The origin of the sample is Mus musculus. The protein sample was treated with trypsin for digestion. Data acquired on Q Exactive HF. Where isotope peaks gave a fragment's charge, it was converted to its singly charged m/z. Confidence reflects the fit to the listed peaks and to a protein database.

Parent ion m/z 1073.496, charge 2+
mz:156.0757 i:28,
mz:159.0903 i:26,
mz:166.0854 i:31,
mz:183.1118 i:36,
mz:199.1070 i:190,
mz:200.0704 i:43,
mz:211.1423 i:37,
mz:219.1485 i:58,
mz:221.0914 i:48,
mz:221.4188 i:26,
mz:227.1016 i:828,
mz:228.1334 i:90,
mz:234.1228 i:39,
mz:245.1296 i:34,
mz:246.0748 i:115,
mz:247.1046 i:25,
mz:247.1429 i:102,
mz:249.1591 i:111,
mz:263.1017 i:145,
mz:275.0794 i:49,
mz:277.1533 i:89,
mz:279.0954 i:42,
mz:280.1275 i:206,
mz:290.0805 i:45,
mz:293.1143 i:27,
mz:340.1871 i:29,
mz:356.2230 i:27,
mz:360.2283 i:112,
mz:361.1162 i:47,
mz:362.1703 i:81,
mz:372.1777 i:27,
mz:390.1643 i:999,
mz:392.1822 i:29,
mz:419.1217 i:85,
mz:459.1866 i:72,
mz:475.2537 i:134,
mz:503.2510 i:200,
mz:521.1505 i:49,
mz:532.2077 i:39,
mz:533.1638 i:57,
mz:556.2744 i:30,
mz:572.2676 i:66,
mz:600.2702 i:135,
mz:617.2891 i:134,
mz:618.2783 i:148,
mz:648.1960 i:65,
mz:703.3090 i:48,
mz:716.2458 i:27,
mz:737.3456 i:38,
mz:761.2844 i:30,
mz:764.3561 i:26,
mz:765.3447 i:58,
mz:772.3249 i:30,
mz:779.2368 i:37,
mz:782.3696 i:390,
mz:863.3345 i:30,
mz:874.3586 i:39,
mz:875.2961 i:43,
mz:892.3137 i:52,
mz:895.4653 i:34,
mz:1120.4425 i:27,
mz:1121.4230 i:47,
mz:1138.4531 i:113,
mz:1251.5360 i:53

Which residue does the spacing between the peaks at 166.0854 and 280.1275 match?
The difference is 114.0421, which corresponds to asparagine (N), residue mass 114.0429.

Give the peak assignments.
{"y1": 166.09, "a2": 219.15, "b2": 247.14, "y2-NH3": 263.10, "y2": 280.13, "IPE internal": 340.19, "b3": 360.23, "MDN internal": 361.12, "EEL internal": 372.18, "PEY internal": 390.16, "C[Carbamidomethyl]EE internal": 419.12, "IPEY internal": 503.25, "MDNC[Carbamidomethyl] internal": 521.15, "C[Carbamidomethyl]EEL internal": 532.21, "NC[Carbamidomethyl]EE internal": 533.16, "y4": 556.27, "PEYLN internal": 617.29, "b6-NH3": 703.31, "y6-H2O": 764.36, "y6-NH3": 765.34, "y6": 782.37, "b7-NH3": 863.33, "b9-H2O": 1120.44, "b9-NH3": 1121.42, "b9": 1138.45, "b10": 1251.54}

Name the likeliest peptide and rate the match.
VFIMDNC[Carbamidomethyl]EELIPEYLNF
Probability correct: 98%
Other possibilities: -

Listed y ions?
y1, y2, y4 and y6.